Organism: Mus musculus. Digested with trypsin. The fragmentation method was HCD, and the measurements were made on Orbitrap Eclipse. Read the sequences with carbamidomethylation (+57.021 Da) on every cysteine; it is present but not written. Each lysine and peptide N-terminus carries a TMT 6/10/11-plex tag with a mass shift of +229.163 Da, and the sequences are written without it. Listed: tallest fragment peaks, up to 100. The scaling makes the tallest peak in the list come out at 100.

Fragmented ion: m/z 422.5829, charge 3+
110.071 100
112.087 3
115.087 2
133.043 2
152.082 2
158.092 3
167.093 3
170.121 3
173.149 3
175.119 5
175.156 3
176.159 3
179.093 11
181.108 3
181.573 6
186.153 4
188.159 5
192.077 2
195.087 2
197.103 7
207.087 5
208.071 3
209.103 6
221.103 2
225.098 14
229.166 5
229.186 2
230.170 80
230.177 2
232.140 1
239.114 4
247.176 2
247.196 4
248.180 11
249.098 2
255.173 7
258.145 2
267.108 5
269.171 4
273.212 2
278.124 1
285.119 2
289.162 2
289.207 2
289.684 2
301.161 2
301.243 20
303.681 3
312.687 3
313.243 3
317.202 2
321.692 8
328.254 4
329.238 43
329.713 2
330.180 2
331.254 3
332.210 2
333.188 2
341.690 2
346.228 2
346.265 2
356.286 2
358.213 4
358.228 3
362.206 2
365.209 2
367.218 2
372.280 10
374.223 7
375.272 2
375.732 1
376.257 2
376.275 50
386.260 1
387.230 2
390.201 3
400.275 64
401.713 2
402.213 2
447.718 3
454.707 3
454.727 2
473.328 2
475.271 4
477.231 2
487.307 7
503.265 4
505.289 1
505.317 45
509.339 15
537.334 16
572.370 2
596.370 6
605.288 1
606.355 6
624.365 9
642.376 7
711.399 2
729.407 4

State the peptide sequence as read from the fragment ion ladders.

A precursor at m/z 422.5829 with charge 3+ means a neutral mass of 1264.727 Da.

y ions read from the C-terminal end; the starting point is water plus a proton (19.018):
y1 376.275: +357.257 = K(+229.16)
y2 505.317: +129.042 = E
y3 642.376: +137.059 = H
y4 729.407: +87.031 = S
Mass difference, last y ion to MH+: 536.33 = a stretch of undetermined residues

Here is the b series, read from the N-terminus and starting from a proton (1.007):
b1 329.238: +328.231 = V with the terminal +229.16
b2 400.275: +71.037 = A
b3 537.334: +137.059 = H
b4 624.365: +87.031 = S
Whole peptide (MH+, less water) minus the last b ion: 623.36 = a stretch of undetermined residues

matched_peptide = VAHSHEK; calculated_mass = 1264.729 Da.

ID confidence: very strong
Assignments: 376.275 = y1 +K | 505.317 = y2 +E | 642.376 = y3 +H | 321.692 = y3++ | 729.407 = y4 +S | 365.209 = y4++ | 329.238 = b1 +V | 400.275 = b2 +A | 537.334 = b3 +H | 269.171 = b3++ | 624.365 = b4 +S | 312.687 = b4++ | 487.307 = y2-H2O | 711.399 = y4-H2O | 606.355 = b4-H2O | 303.681 = b4-H2O++ | 301.243 = a1 | 372.280 = a2 | 509.339 = a3 | 596.370 = a4 | 181.108 = internal AH-CO | 197.103 = internal HS-CO | 207.087 = internal HS-H2O | 209.103 = internal AH | 225.098 = internal HS | 239.114 = internal HE-CO | 249.098 = internal HE-H2O | 267.108 = internal HE | 110.071 = immonium H | 230.170 = whole tag